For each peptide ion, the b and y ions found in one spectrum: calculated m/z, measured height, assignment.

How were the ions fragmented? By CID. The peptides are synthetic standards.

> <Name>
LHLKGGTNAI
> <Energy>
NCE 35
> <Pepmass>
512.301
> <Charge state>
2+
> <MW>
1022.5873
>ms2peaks
(203.139, 3.00) "y2+"
(251.150, 72.02) "b2+"
(364.234, 34.01) "b3+"
(411.235, 4.00) "b8++"
(446.754, 66.02) "b9++"
(455.759, 68.99) "y9++"
(492.329, 3.00) "b4+"
(532.273, 4.00) "y6+"
(549.351, 1.00) "b5+"
(606.372, 2.00) "b6+"
(660.367, 27.00) "y7+"
(707.420, 4.00) "b7+"
(773.452, 100.00) "y8+"
(821.463, 6.00) "b8+"
(892.500, 7.00) "b9+"
(910.510, 2.00) "y9+"

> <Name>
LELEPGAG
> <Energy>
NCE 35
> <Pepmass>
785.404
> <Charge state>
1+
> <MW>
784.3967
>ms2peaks
(243.134, 2.00) "b2+"
(301.151, 100.00) "y4+"
(356.218, 2.00) "b3+"
(430.193, 4.00) "y5+"
(485.261, 14.00) "b4+"
(543.277, 5.00) "y6+"
(582.313, 2.00) "b5+"
(639.335, 6.00) "b6+"
(672.320, 6.00) "y7+"
(710.372, 68.02) "b7+"

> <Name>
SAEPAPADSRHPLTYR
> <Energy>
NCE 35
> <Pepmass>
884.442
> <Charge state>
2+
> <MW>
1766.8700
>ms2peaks
(439.230, 1.00) "y3+"
(456.209, 2.00) "b5+"
(515.283, 62.99) "y8++"
(572.797, 2.00) "y9++"
(649.367, 17.00) "y5+"
(656.841, 6.00) "y11++"
(692.360, 2.00) "y12++"
(739.326, 6.00) "b8+"
(740.886, 100.00) "y13++"
(786.426, 18.99) "y6+"
(797.386, 1.00) "b15++"
(805.408, 3.00) "y14++"
(840.926, 3.00) "y15++"
(982.459, 7.00) "b10+"
(1029.559, 34.01) "y8+"
(1119.518, 7.00) "b11+"
(1144.586, 1.00) "y9+"
(1329.655, 2.00) "b13+"
(1593.766, 5.00) "b15+"

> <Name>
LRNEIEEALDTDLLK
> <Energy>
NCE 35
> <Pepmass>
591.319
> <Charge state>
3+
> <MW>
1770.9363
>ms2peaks
(244.658, 3.00) "y4++"
(260.197, 4.00) "y2+"
(373.281, 5.00) "y3+"
(378.206, 6.00) "b6++"
(409.237, 11.00) "y7++"
(442.727, 14.00) "b7++"
(444.755, 5.00) "y8++"
(478.246, 81.98) "b8++"
(488.308, 8.00) "y4+"
(509.277, 4.00) "y9++"
(513.278, 4.00) "b4+"
(534.788, 100.00) "b9++"
(573.798, 9.00) "y10++"
(626.362, 10.00) "b5+"
(630.340, 2.00) "y11++"
(642.825, 11.00) "b11++"
(700.339, 8.00) "b12++"
(704.383, 93.02) "y6+"
(751.883, 1.00) "y13++"
(755.405, 13.00) "b6+"
(756.881, 17.00) "b13++"
(813.423, 45.00) "b14++"
(817.467, 48.00) "y7+"
(884.447, 8.00) "b7+"
(888.504, 11.00) "y8+"
(955.484, 23.00) "b8+"
(1017.546, 5.00) "y9+"
(1146.589, 2.00) "y10+"

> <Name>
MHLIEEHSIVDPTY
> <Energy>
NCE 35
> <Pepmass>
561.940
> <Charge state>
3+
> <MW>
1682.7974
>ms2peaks
(182.081, 8.00) "y1+"
(269.107, 4.00) "b2+"
(380.182, 2.00) "y3+"
(382.191, 1.00) "b3+"
(445.713, 3.00) "b7++"
(495.209, 2.00) "y4+"
(545.771, 1.00) "b9++"
(595.305, 3.00) "b10++"
(624.317, 2.00) "b5+"
(652.819, 7.00) "b11++"
(701.345, 4.00) "b12++"
(751.869, 100.00) "b13++"
(753.360, 17.00) "b6+"
(1189.603, 2.00) "b10+"

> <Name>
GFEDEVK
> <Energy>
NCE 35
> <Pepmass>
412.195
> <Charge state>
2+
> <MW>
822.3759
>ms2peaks
(147.113, 4.00) "y1+"
(205.097, 41.99) "b2+"
(246.181, 6.00) "y2+"
(334.140, 6.00) "b3+"
(375.224, 2.00) "y3+"
(383.685, 6.00) "y6++"
(449.167, 2.00) "b4+"
(490.251, 27.00) "y4+"
(578.209, 4.00) "b5+"
(619.293, 100.00) "y5+"
(677.278, 7.00) "b6+"

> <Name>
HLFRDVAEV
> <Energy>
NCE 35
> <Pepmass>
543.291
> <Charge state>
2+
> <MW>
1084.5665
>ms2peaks
(247.129, 1.00) "y2+"
(251.150, 21.00) "b2+"
(335.177, 6.00) "b5++"
(384.711, 9.00) "b6++"
(398.219, 2.00) "b3+"
(420.230, 20.00) "b7++"
(484.751, 100.00) "b8++"
(669.347, 6.00) "b5+"
(688.362, 4.00) "y6+"
(768.415, 6.00) "b6+"
(835.431, 37.01) "y7+"
(839.452, 12.00) "b7+"
(948.515, 12.00) "y8+"
(968.495, 6.00) "b8+"

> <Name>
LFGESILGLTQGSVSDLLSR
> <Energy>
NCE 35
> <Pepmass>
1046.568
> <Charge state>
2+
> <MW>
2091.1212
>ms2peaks
(375.235, 5.00) "y3+"
(447.224, 3.00) "b4+"
(488.319, 16.00) "y4+"
(534.256, 2.00) "b5+"
(603.346, 10.00) "y5+"
(647.340, 7.00) "b6+"
(690.378, 33.01) "y6+"
(723.402, 2.00) "y14++"
(760.424, 9.00) "b7+"
(789.446, 14.00) "y7+"
(817.445, 6.00) "b8+"
(876.479, 18.01) "y8+"
(930.529, 15.00) "b9+"
(933.500, 62.99) "y9+"
(990.026, 4.00) "y19++"
(1031.577, 5.00) "b10+"
(1061.559, 26.00) "y10+"
(1159.636, 12.00) "b11+"
(1162.606, 87.01) "y11+"
(1216.657, 6.00) "b12+"
(1275.690, 21.00) "y12+"
(1303.689, 3.00) "b13+"
(1332.712, 100.00) "y13+"
(1402.758, 6.00) "b14+"
(1445.796, 43.99) "y14+"
(1489.790, 3.00) "b15+"
(1558.880, 5.00) "y15+"
(1604.817, 3.00) "b16+"
(1645.912, 5.00) "y16+"
(1717.901, 2.00) "b17+"
(1830.985, 3.00) "b18+"
(1831.976, 7.00) "y18+"
(1918.017, 1.00) "b19+"

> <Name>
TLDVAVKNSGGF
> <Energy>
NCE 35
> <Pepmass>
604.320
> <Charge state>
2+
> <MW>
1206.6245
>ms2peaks
(215.139, 12.82) "b2+"
(223.108, 5.13) "y2+"
(280.129, 5.13) "y3+"
(330.166, 30.76) "b3+"
(364.221, 2.56) "b7++"
(367.161, 5.13) "y4+"
(421.243, 5.13) "b8++"
(429.234, 28.20) "b4+"
(439.740, 23.07) "y9++"
(464.759, 7.69) "b9++"
(481.204, 30.76) "y5+"
(493.269, 10.25) "b10++"
(497.254, 12.82) "y10++"
(500.271, 38.45) "b5+"
(521.780, 87.16) "b11++"
(609.299, 17.94) "y6+"
(708.367, 84.62) "y7+"
(727.435, 10.25) "b7+"
(779.405, 100.00) "y8+"
(841.478, 12.82) "b8+"
(878.473, 28.20) "y9+"
(928.510, 15.38) "b9+"
(985.531, 12.82) "b10+"
(993.500, 53.86) "y10+"
(1042.553, 20.51) "b11+"

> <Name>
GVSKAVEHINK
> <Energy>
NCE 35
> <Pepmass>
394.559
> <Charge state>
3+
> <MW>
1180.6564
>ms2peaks
(147.113, 2.00) "y1+"
(157.097, 6.00) "b2+"
(244.129, 2.00) "b3+"
(256.153, 7.00) "y4++"
(261.156, 3.00) "y2+"
(320.674, 1.00) "y5++"
(336.190, 1.00) "b7++"
(370.208, 2.00) "y6++"
(374.240, 12.00) "y3+"
(404.719, 7.00) "b8++"
(405.727, 5.00) "y7++"
(461.261, 5.00) "b9++"
(469.775, 11.00) "y8++"
(511.299, 6.00) "y4+"
(513.291, 100.00) "y9++"
(518.283, 5.00) "b10++"
(542.330, 5.00) "b6+"
(640.341, 3.00) "y5+"
(671.372, 3.00) "b7+"
(739.410, 2.00) "y6+"
(810.447, 7.00) "y7+"

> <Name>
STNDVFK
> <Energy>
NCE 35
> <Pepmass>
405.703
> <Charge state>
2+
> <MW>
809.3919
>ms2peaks
(147.113, 6.00) "y1+"
(189.087, 28.00) "b2+"
(294.181, 12.00) "y2+"
(362.187, 8.00) "y6++"
(393.250, 5.00) "y3+"
(418.157, 2.00) "b4+"
(508.277, 7.00) "y4+"
(517.225, 4.00) "b5+"
(622.320, 100.00) "y5+"
(664.294, 5.00) "b6+"
(723.367, 5.00) "y6+"

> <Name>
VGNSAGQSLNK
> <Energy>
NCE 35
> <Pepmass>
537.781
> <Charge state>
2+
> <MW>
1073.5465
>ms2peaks
(157.097, 1.00) "b2+"
(261.156, 10.00) "y2+"
(271.140, 5.00) "b3+"
(295.169, 2.00) "y5++"
(358.172, 9.00) "b4+"
(359.198, 2.00) "y7++"
(374.240, 5.00) "y3+"
(402.714, 2.00) "y8++"
(429.209, 11.00) "b5+"
(459.736, 27.00) "y9++"
(461.272, 27.00) "y4+"
(486.231, 3.00) "b6+"
(488.246, 16.00) "y10++"
(589.330, 7.00) "y5+"
(614.289, 6.00) "b7+"
(646.352, 100.00) "y6+"
(701.321, 3.00) "b8+"
(717.389, 42.99) "y7+"
(804.421, 23.00) "y8+"
(814.405, 6.00) "b9+"
(918.464, 4.00) "y9+"
(928.448, 8.00) "b10+"
(975.485, 8.00) "y10+"

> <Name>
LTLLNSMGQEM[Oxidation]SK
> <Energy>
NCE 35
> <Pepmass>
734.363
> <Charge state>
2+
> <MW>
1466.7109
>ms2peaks
(234.145, 2.60) "y2+"
(328.223, 9.09) "b3+"
(381.180, 10.39) "y3+"
(413.675, 18.18) "y7++"
(441.307, 16.88) "b4+"
(510.223, 27.27) "y4+"
(514.213, 3.90) "y9++"
(555.350, 10.39) "b5+"
(570.755, 9.09) "y10++"
(627.297, 42.85) "y11++"
(638.281, 12.99) "y5+"
(642.382, 10.39) "b6+"
(677.821, 10.39) "y12++"
(695.303, 81.84) "y6+"
(773.423, 10.39) "b7+"
(826.343, 41.55) "y7+"
(913.375, 62.35) "y8+"
(958.503, 12.99) "b9+"
(1027.418, 100.00) "y9+"
(1087.545, 6.49) "b10+"
(1140.502, 36.35) "y10+"
(1234.581, 7.79) "b11+"
(1253.586, 11.69) "y11+"
(1321.613, 6.49) "b12+"

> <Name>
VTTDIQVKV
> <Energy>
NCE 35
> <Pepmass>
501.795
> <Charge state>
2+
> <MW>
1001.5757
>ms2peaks
(201.123, 30.00) "b2+"
(246.181, 23.33) "y2+"
(345.250, 10.00) "y3+"
(401.737, 10.00) "y7++"
(417.198, 10.00) "b4+"
(443.256, 56.69) "b8++"
(452.261, 10.00) "y8++"
(473.308, 23.33) "y4+"
(530.282, 10.00) "b5+"
(586.392, 10.00) "y5+"
(658.341, 6.67) "b6+"
(701.419, 16.66) "y6+"
(757.409, 30.00) "b7+"
(802.467, 100.00) "y7+"
(885.504, 20.00) "b8+"
(903.515, 10.00) "y8+"